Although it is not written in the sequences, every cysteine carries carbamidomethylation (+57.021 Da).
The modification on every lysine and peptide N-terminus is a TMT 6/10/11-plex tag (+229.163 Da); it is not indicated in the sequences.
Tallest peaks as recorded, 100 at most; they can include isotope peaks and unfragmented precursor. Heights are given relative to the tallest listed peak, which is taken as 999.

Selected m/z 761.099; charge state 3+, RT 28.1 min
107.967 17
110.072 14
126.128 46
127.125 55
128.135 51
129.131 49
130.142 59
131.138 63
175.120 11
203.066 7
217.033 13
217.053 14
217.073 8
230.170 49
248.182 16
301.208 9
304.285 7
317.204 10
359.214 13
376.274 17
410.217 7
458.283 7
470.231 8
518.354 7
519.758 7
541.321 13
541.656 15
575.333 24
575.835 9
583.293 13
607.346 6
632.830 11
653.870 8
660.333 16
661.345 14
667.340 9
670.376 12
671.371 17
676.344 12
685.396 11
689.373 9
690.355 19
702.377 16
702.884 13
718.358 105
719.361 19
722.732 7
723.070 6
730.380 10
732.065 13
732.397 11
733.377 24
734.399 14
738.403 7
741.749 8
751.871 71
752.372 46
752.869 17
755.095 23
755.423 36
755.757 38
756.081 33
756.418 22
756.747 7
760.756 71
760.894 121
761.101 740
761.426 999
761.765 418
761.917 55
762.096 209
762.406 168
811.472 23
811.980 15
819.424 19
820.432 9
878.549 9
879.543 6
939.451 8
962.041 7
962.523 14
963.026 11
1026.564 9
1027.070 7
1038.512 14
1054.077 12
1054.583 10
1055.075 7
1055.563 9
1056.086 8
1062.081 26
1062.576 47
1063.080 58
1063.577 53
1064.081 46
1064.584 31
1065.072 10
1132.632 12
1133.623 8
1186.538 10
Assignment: EVSDKDRDFAAAAAK
ID confidence: 0.99
Chemical formula: C91[13C]12H168N23[15N]3O31
Bond coverage: 7 of 14
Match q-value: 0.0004
Observed mass: 2280.275 Da
Order taken from the database: S3-D4, K5-D6, R7-D8, F9-A12
Identified fragments:
precursor+++	761.101
reporter	131.138
reporter	130.142
reporter	127.125
reporter	128.135
reporter	129.131
intact tag	230.170
reporter	126.128
precursor-NH3+++ M+1	755.757
precursor-NH3+++	755.423
y9++	575.333
y11++	811.472
precursor-H2O+++	755.095
y1	376.274
b4	660.333
b8++	702.377
y11++ M+1	811.980
b8++ M+1	702.884
b1	359.214
b6	1132.632
y9++ M+1	575.835
y7	878.549
b2	458.283
y3	518.354
y14++	962.041

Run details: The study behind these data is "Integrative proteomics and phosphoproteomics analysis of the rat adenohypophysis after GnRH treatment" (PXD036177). Species: Rattus norvegicus. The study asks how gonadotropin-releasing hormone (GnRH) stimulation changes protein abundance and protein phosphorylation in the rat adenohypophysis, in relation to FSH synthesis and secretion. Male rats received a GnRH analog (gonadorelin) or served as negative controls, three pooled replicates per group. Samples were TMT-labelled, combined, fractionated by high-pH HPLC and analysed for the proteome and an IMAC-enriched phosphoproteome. Sample details: material: adenohypophysis; multiplexed conditions: negative control and GnRH (gonadorelin) treated. The proteins underwent trypsin digestion. Fragmentation was carried out by HCD, with Q Exactive HF as the instrument.